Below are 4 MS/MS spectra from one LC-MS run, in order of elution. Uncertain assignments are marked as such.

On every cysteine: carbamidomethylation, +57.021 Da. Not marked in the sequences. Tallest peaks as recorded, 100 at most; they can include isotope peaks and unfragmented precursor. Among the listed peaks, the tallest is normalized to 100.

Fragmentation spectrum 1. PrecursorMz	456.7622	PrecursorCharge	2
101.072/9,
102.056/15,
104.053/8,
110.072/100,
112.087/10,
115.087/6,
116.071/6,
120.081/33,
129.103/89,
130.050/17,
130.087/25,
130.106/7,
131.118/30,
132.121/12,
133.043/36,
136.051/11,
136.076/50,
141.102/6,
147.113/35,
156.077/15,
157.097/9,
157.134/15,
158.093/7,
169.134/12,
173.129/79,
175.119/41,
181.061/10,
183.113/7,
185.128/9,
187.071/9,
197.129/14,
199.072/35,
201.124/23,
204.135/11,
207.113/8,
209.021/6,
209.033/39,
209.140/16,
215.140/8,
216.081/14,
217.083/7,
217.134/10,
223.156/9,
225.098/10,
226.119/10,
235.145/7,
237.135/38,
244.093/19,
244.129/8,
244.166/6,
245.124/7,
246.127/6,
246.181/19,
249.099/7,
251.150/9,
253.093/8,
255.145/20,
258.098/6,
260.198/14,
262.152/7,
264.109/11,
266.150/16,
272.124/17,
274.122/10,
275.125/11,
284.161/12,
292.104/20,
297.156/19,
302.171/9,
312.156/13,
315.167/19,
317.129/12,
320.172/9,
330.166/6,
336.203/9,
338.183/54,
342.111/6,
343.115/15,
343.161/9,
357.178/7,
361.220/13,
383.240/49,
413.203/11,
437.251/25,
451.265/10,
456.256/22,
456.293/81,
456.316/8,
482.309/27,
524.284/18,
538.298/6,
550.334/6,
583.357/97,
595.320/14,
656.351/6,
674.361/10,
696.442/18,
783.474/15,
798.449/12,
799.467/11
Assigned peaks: 102.056 is a1, 110.072 is imm(H), 129.103 is y1-18, 130.050 is b1, 130.087 is y1-17, 130.106 is y1-18+i, 147.113 is y1, 199.072 is b2-18, 246.181 is y2, 302.171 is a3, 312.156 is b3-18, 320.172 is int TVH-18, 330.166 is b3, 336.203 is int VHV, 338.183 is int TVH, 383.240 is y3, 413.203 is b4-18, 437.251 is int TVHV, 451.265 is int LTVH, 482.309 is y4, 583.357 is y5, 696.442 is y6, 783.474 is y7
Plausible peptides: {"[Acetyl]-SSLTVHVK": "near certain"}
Modifications: acetylation on the N-terminus
Calculated mass: 911.5076 Da
Residues whose order the peaks leave open: none

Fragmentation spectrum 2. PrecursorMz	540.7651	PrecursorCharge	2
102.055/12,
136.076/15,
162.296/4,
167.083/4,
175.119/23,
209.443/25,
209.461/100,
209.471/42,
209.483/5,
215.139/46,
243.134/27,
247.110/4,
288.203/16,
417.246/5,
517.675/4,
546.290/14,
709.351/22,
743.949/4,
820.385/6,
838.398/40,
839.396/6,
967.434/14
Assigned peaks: 102.055 is imm(E), 136.076 is imm(Y), 175.119 is y1, 215.139 is a2, 243.134 is b2, 288.203 is y2, 417.246 is y3, 546.290 is y4, 709.351 is y5, 820.385 is y6-18, 838.398 is y6, 839.396 is y6+i, 967.434 is y7
Plausible peptides: {"IEEYEEIR": "toss-up", "LEEYEEIR": "toss-up"}
Mass alone cannot separate the I and L versions.

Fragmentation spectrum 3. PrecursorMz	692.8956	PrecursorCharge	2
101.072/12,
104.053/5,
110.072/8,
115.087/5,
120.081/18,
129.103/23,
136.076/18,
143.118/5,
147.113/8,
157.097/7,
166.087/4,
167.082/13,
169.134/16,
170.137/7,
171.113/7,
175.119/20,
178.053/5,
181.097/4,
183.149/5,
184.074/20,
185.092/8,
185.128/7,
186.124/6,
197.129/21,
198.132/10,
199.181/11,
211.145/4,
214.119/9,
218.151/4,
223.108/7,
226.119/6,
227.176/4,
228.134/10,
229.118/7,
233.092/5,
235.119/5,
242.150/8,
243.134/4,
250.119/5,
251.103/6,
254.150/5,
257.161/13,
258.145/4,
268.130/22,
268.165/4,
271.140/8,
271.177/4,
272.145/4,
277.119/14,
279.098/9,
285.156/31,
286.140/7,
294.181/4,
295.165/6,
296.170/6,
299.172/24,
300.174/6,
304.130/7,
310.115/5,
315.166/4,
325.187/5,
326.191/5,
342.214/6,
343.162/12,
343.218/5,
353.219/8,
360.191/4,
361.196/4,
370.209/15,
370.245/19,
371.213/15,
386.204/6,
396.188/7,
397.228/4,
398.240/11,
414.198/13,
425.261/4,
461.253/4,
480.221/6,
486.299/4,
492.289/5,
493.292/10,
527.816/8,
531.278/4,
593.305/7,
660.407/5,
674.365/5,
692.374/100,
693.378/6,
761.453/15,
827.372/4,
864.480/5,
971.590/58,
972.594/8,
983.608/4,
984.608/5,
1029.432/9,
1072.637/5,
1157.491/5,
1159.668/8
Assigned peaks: 101.072 is a2, 175.119 is y1, 226.119 is b3, 386.204 is a5, 396.188 is b5-18, 414.198 is b5, 486.299 is y9^2, 527.816 is y10-18^2, 660.407 is y6, 761.453 is y7, 971.590 is y9, 972.594 is y9+i, 1072.637 is y10, 1159.668 is y11
Plausible peptides: {"GAPSTPLTTLAVTR": "near certain"}
Modifications: none
Calculated mass: 1383.7722 Da
Residues whose order the peaks leave open: G1-P3, P6-L7, T9-T13

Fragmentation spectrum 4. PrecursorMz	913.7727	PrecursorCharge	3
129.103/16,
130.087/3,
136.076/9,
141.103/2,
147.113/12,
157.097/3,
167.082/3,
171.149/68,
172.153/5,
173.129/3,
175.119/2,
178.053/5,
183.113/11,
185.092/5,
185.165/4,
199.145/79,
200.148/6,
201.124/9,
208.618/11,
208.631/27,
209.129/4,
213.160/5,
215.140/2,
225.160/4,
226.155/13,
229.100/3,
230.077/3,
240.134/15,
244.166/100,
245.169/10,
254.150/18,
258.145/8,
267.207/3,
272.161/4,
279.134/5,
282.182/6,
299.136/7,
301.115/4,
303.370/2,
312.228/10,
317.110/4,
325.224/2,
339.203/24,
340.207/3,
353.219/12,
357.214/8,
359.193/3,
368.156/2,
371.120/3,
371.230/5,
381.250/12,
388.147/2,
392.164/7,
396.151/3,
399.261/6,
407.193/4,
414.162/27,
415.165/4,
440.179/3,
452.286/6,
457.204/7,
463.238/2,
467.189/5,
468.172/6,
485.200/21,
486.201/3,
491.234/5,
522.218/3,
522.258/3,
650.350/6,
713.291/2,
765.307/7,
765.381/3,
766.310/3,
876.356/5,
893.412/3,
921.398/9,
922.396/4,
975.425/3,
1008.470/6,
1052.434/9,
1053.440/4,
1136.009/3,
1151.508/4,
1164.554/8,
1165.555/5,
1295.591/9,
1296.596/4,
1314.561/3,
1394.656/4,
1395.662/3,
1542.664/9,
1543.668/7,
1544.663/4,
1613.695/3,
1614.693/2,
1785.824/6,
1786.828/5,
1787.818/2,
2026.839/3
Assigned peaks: 129.103 is y1-18, 130.087 is y1-17, 136.076 is imm(Y), 147.113 is y1, 157.097 is int GV, 167.082 is int PS-18, 171.149 is a2, 172.153 is a2+i, 173.129 is int IS-28, 183.113 is int IS-18, 185.092 is int PS, 185.165 is int VI-28, 199.145 is b2, 200.148 is b2+i, 201.124 is int IS, 213.160 is int VI, 226.155 is y2-18, 229.100 is int PM, 230.077 is int ND, 244.166 is y2, 245.169 is y2+i, 254.150 is int ISA-18, 272.161 is int ISA, 299.136 is int PSN, 301.115 is int NDA, 312.228 is b3, 317.110 is int SND, 359.193 is y3, 371.230 is int VISA, 381.250 is b4-18, 388.147 is int SNDA, 392.164 is int PMY, 399.261 is b4, 407.193 is int DKY, 414.162 is int PSND, 415.165 is int DAPM, 452.286 is b5-18, 485.200 is int PSNDA, 486.201 is int PSNDA+i, 491.234 is int PMYV, 522.218 is int DKYD, 522.258 is y4, 650.350 is y5, 765.381 is y6, 893.412 is y15^2, 1008.470 is y8, 1164.554 is y10, 1165.555 is y10+i, 1295.591 is y11, 1296.596 is y11+i, 1394.656 is y12, 1395.662 is y12+i, 1785.824 is y15, 1786.828 is y15+i, 1787.818 is y15+2i
Plausible peptides: {"VVISAPSNDAPMYVMGVNEDKYDPK": "near certain"}
Modifications: none
Calculated mass: 2738.2932 Da
Residues whose order the peaks leave open: A5-A10, P11-Y13, G16-V17, N18-E19

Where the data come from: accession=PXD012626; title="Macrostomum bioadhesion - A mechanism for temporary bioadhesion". Source organism: Macrostomum lignano. The study identifies the proteins behind temporary adhesion in the flatworm Macrostomum lignano. Adhesive footprints from intact and tail-amputated worms, deglycosylated tail tissue, and lectin PNA pull-downs with blocked-lectin controls were analysed by LC-MS/MS after digestion with different proteases. Recorded for this sample: strain: DV1; material: tail tissue; extract: deglycosylated. Digested with trypsin. Instrument: Q Exactive, HCD.